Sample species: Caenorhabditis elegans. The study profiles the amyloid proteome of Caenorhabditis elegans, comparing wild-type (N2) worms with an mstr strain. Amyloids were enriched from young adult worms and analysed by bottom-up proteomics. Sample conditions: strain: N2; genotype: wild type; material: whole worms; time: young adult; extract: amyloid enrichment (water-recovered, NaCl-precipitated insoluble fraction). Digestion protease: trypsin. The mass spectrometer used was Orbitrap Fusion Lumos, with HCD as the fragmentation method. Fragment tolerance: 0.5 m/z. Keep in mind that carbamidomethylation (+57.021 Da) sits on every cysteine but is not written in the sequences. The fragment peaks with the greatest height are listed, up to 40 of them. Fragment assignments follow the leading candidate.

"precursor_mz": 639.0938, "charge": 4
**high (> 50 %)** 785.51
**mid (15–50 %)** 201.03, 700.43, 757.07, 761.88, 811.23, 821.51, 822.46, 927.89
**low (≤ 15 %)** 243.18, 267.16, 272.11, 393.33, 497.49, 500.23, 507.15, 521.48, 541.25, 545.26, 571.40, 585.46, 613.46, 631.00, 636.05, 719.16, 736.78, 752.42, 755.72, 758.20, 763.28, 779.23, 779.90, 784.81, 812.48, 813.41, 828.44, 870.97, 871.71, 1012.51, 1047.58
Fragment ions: b2 201.03, y2-NH3 243.18, b3 272.11, b10 2+ 521.48, y5 545.26, y10 2+ 571.40, y11 2+ 636.05, b7 or y12 2+ 700.43, y13 2+ 757.07, y21 3+ or a8 785.51, b8 813.41, y14 2+ 821.51, y22-H2O 3+ or y22-NH3 3+ 822.46, y15 2+ 870.97, y16 2+ 927.89, y9 1012.51
Call: AEAGENKIVELEEELRVVGNNLK
Assignment confidence: very high
Monoisotopic mass: 2552.3446 Da; Matched intensity: 64%; Bonds covered: 10 of 22; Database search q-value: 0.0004; Protein's organism: Caenorhabditis elegans; Order not fixed by the main ion series: A1-E2, G4-K7, L11-E12, L15-V18, G19-K23